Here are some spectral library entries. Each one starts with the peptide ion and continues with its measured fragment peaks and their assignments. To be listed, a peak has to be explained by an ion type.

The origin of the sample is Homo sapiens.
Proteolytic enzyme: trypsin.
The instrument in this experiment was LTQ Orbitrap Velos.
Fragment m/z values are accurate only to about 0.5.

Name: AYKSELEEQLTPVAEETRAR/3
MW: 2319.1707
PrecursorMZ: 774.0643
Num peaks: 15
450.13 2 b4
514.74 3 y9(2+)
565.27 4 y10(2+)
579.22 3 b5
621.96 4 y11(2+)
685.79 5 y12(2+)
692.29 5 b6
693.23 1 b6 M+1
750.40 16 y13(2+)
815.05 22 y14(2+)
821.30 2 b7
871.34 15 y15(2+)
935.88 15 y16(2+)
979.67 100 y17(2+)
1043.94 8 y18(2+)
Match confidence: near certain, 99%